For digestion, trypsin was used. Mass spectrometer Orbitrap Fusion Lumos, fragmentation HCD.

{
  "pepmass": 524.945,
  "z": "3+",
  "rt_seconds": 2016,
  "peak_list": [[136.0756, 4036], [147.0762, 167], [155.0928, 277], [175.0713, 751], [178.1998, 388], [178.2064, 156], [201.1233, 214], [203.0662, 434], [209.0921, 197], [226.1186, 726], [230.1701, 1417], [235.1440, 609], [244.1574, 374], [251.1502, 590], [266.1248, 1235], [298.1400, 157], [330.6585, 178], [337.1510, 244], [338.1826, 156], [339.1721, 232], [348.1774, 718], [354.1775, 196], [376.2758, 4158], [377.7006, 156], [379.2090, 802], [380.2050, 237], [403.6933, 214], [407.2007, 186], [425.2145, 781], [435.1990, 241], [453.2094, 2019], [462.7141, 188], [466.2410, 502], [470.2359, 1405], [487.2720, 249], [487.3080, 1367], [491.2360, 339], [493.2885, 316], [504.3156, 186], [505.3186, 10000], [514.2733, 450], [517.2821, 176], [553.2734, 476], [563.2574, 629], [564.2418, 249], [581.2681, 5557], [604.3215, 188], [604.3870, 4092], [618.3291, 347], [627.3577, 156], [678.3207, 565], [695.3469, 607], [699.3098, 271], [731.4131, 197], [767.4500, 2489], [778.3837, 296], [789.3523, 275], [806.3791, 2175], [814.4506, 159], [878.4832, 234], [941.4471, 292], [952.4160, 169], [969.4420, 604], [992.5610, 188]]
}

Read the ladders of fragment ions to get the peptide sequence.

Given a precursor m/z of 524.945 and a charge of 3+, the neutral mass equals 1571.813 Da.

y series, reading in from the C-terminus, initial value water plus a proton (19.018):
y1 376.2758: +357.2580 = K(+229.16)
y2 505.3186: +129.0428 = E
y3 604.3870: +99.0684 = V
y4 767.4500: +163.0630 = Y
y6 992.5610: +225.1110 = a gap that could be P + Q
Interval from the last y ion to the full peptide (MH+): 580.26 = a gap (residues unknown)

The b ions, taken from the N-terminus, build up from a proton (1.007):
b2 203.0662: +202.0589 = a gap that could be A + M, or D + S
b4 453.2094: +250.1432 = a gap that could be H + L/I
b5 581.2681: +128.0587 = Q
b6 678.3207: +97.0526 = P
b7 806.3791: +128.0584 = Q
b8 969.4420: +163.0629 = Y
End of the b ladder to MH+ - H2O: 585.37 = a gap (residues unknown)

Putting the steps together: {202.0589}{250.1432}QPQYVEK[TMT6plex]. This is not a full sequence.

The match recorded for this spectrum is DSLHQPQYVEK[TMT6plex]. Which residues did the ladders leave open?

202.0589 Da is DS, whose residues add up to 202.059.
250.1432 Da is LH, whose residues add up to 250.143.
The peptide's calculated mass is 1571.815 Da.

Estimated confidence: confident, 99%
Identified fragments:
136.08 Y immonium
175.07 a2
201.12 internal-SL
203.07 b2
226.12 internal-QP
230.17 intact tag
244.16 y2-H2O²⁺
251.15 internal-LH
266.12 internal-HQ
298.14 b3-H2O
330.66 b6-H2O²⁺
338.18 internal-SLH
354.18 internal-QPQ
376.28 y1
379.21 internal-LHQ
403.69 b7²⁺
425.21 a4
435.20 b4-H2O
453.21 b4
466.24 internal-SLHQ
487.31 y2-H2O
491.24 internal-HQPQ
505.32 y2
553.27 a5
563.26 b5-H2O
564.24 b5-NH3
581.27 b5
604.39 y3
678.32 b6
767.45 y4
778.38 a7
789.35 b7-NH3
806.38 b7
878.48 y5-NH3
941.45 a8
952.42 b8-NH3
969.44 b8
992.56 y6